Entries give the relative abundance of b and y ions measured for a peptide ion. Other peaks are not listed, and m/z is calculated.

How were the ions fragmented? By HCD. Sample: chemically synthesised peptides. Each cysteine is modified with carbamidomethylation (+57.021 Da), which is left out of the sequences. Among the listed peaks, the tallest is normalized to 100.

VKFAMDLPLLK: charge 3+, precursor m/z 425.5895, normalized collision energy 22
147.11	3	y1
228.17	3	b2
235.67	42	y4++
260.20	13	y2
289.16	1	b5++
292.21	5	y5++
346.68	16	b6++
373.28	8	y3
403.22	4	b7++
415.25	2	y7++
446.28	3	b4
470.33	100	y4
524.30	1	y9++
577.32	3	b5
583.42	9	y5
588.35	12	y10++
692.34	57	b6
698.44	16	y6
805.43	9	b7
829.49	2	y7

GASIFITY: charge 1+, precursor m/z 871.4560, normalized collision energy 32
129.07	3	b2
182.08	13	y1
216.10	54	b3
283.13	100	y2
329.18	74	b4
396.21	5	y3
476.25	67	b5
589.33	8	b6
690.38	8	b7

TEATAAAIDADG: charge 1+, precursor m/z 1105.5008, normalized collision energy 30
231.10	31	b2
302.13	53	b3
403.18	31	b4
474.22	57	b5
545.26	74	b6
616.29	100	b7
729.38	21	b8

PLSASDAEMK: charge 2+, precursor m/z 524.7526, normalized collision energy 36
147.11	61	y1
211.14	55	b2
278.15	51	y2
298.18	7	b3
407.20	9	y3
478.23	24	y4
593.26	8	y5
680.29	25	y6
751.33	9	y7
838.36	100	y8
951.45	39	y9

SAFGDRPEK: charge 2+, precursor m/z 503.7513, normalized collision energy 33
159.08	18	b2
265.16	9	y4++
306.14	4	b3
322.67	3	y5++
351.18	7	y6++
363.17	1	b4
424.72	56	y7++
460.24	11	y8++
478.19	3	b5
529.31	100	y4
644.34	11	y5
701.36	52	y6
848.43	36	y7
919.46	1	y8

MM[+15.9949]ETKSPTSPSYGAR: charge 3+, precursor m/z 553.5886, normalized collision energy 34
175.12	17	y1
246.16	2	y2
279.08	19	b2
303.18	16	y3
325.67	49	y6++
369.18	4	y7++
408.13	6	b3
461.70	3	b8++
466.24	29	y4
468.23	7	y9++
509.17	8	b4
553.27	93	y5
575.80	4	y11++
626.32	8	y12++
637.27	2	b5
650.33	100	y6
690.84	4	y13++
724.30	13	b6
737.36	43	y7
764.36	6	y14++
838.41	14	y8
922.40	2	b8
935.46	37	y9
1009.43	4	b9
1022.49	19	y10

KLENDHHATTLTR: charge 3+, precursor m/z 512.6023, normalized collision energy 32
175.12	13	y1
242.19	3	b2
276.17	4	y2
369.18	1	b6++
371.23	3	b3
389.25	5	y3
400.22	61	y7++
437.71	15	b7++
468.75	58	y8++
473.23	10	b8++
490.30	14	y4
523.75	2	b9++
526.27	3	y9++
574.28	5	b10++
583.29	23	y10++
591.35	61	y5
600.30	21	b5
647.81	55	y11++
662.38	100	y6
704.35	86	y12++
737.36	38	b6
799.44	37	y7
936.50	4	y8
1165.57	2	y10

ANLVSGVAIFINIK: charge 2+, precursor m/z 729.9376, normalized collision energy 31
147.11	6	y1
186.09	100	b2
260.20	4	y2
299.17	87	b3
374.24	22	y3
398.24	8	b4
485.27	2	b5
487.32	16	y4
542.29	5	b6
634.39	24	y5
641.36	2	b7
712.40	2	b8
747.48	12	y6
818.51	25	y7
917.58	6	y8
974.60	19	y9
1061.64	59	y10
1160.70	19	y11
1273.79	2	y12

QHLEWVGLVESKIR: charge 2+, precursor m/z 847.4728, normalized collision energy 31
175.12	19	y1
266.12	32	b2
379.21	26	b3
503.33	15	y4
508.25	11	b4
632.37	14	y5
694.33	8	b5
714.91	8	y12++
731.44	10	y6
793.40	12	b6
844.53	9	y7
901.55	100	y8
1000.61	53	y9
1186.69	56	y10
1315.74	48	y11
1428.82	47	y12

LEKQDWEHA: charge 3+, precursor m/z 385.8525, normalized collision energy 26
227.11	72	y2
243.13	8	b2
307.66	7	b5++
356.16	27	y3
457.21	82	y7++
521.73	100	y8++
542.24	31	y4
657.26	66	y5
785.32	54	y6

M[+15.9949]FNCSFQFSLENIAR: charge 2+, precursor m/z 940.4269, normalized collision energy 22
175.12	30	y1
246.16	50	y2
295.11	39	b2
359.24	10	y3
409.15	32	b3
473.28	34	y4
569.18	30	b4
602.33	49	y5
656.22	11	b5
715.41	31	y6
793.38	34	y13++
802.44	100	y7
803.29	23	b6
949.51	100	y8
1077.57	75	y9
1165.44	8	b9
1224.64	42	y10
1311.67	56	y11
1471.70	57	y12
1585.74	43	y13
1705.73	10	b14

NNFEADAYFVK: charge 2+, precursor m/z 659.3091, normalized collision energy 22
147.11	15	y1
229.09	100	b2
246.18	11	y2
376.16	50	b3
393.25	17	y3
505.20	16	b4
545.27	13	y9++
556.31	12	y4
576.24	5	b5
602.29	7	y10++
627.35	15	y5
691.27	2	b6
742.38	31	y6
762.31	2	b7
813.41	75	y7
942.46	83	y8
1072.44	2	b9
1089.53	77	y9
1171.51	2	b10
1203.57	2	y10

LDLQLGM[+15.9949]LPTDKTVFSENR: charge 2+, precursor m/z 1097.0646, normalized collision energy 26
175.12	7	y1
229.12	2	b2
289.16	21	y2
342.20	7	b3
418.20	7	y3
470.26	29	b4
505.24	21	y4
583.34	14	b5
640.37	10	b6
652.30	38	y5
751.37	17	y6
777.39	2	y13++
787.40	21	b7
805.90	21	y14++
852.42	21	y7
862.44	26	y15++
900.49	36	b8
926.47	17	y16++
980.52	45	y8
983.01	100	y17++
1095.54	7	y9
1213.61	12	b11
1293.64	90	y11
1406.73	19	y12
1610.78	14	y14

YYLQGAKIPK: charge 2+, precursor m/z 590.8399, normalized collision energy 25
147.11	15	y1
244.17	100	y2
327.13	69	b2
357.25	7	y3
427.78	58	y8++
440.22	22	b3
485.34	4	y4
509.31	24	y9++
568.28	16	b4
613.40	52	y6
696.34	5	b6
741.46	43	y7
824.43	11	b7
854.55	59	y8
937.51	81	b8
1017.61	4	y9